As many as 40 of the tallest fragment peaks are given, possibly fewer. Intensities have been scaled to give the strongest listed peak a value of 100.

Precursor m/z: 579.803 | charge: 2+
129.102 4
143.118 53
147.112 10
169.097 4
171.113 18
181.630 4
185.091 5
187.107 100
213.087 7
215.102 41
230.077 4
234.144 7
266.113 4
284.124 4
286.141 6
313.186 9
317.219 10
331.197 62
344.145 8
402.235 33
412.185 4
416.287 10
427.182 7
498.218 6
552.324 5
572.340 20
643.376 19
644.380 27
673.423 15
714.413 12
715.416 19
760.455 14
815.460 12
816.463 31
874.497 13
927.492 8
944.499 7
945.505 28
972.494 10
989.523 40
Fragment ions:
147.112: y1
234.144: y2
331.197: y3
402.235: y4
572.340: y6
643.376: y7
714.413: y8
815.460: y9
944.499: y10
215.102: b2
344.145: b3
129.102: y1-H2O
313.186: y3-H2O
427.182: b4-H2O
498.218: b5-H2O
187.107: a2
143.118: internal-GI-CO
169.097: internal-AP
171.113: internal-GI
185.091: internal-PS
Potential peptides:
1. DVETAAGIAPSK - 99%
PTMs: none
Matched intensity: 63%
Bonds covered: 9 of 11
Measured neutral mass: 1157.591 Da
Residues the ladder does not order: D1-V2, G7-I8

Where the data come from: Sample species: Arabidopsis thaliana. Sample conditions: genotype: DCS2 overexpression (YFP tag); treatment: immunoprecipitation bait DCS2 (YFP tag). The sample was digested using trypsin. How were the spectra acquired? On Orbitrap Fusion, using HCD.